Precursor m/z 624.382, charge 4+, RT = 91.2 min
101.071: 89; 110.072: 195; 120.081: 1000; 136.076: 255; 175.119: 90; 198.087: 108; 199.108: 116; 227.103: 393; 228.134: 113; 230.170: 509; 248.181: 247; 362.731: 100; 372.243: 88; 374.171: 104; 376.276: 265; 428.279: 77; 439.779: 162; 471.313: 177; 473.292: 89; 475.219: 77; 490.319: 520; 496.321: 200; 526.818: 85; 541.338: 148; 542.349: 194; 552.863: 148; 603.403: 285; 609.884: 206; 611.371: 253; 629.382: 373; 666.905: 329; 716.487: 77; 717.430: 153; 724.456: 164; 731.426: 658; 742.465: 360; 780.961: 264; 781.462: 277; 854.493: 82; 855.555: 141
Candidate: (tmt)-K(tmt)YQILNNEVFAILNK(tmt) [0.90]
Molecular formula: C108[13C]12H195N24[15N]3O29
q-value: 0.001
Source protein: Cytoplasmic FMR1-interacting protein 2 (Cyfip2, Q5SQX6)
Location: 1209-1223
Neutral mass: 2493.499 Da
Interpreted peaks: imm(Q) (101.071), imm(F) (120.081), imm(Y) (136.076), internal LN (228.134), cleaved tag (230.170), y1 (376.276), b3²⁺ (439.779), y2-NH3 (473.292), y2 (490.319), b4²⁺ (496.321), b5²⁺ (552.863), y3 (603.403), b6²⁺ (609.884), b7²⁺ (666.905), y4 (716.487), b8²⁺ (731.426), b9²⁺ (780.961), b9²⁺ M+1 (781.462), b10²⁺ (854.493)

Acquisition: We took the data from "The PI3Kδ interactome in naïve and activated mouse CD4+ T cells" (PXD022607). Source species: Mus musculus. The peptides result from digestion with trypsin. Note that the data were acquired on Q Exactive Plus with HCD fragmentation.